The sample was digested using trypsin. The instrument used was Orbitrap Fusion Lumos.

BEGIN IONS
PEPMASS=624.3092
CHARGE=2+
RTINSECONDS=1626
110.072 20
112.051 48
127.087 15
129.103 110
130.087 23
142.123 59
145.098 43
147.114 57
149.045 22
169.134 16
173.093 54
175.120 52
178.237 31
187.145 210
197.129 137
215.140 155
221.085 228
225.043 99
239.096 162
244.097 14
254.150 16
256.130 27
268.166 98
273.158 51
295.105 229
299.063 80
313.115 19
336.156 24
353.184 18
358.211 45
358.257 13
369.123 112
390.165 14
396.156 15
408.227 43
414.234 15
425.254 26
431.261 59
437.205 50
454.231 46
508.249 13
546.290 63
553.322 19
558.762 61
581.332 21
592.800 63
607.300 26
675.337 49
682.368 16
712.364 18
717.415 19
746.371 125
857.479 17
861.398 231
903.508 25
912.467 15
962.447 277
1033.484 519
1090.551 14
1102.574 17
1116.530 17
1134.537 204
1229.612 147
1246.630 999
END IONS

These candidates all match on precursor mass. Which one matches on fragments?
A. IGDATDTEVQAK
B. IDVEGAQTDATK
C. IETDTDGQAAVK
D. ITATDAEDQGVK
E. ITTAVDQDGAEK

D. Count of matched b and y ions: 2 for A, 2 for B, 2 for C, 10 for D and 5 for E.

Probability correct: 0.99
Ions assigned:
* 129.103 = y1-H2O
* 130.087 = y1-NH3
* 145.098 = internal-TA-CO
* 147.114 = y1
* 173.093 = internal-TA
* 187.145 = a2
* 197.129 = b2-H2O
* 215.140 = b2
* 268.166 = b3-H2O
* 414.234 = y4-NH3
* 431.261 = y4
* 546.290 = y5
* 558.762 = y11-H2O^2
* 675.337 = y6
* 746.371 = y7
* 861.398 = y8
* 962.447 = y9
* 1033.484 = y10
* 1116.530 = y11-H2O
* 1134.537 = y11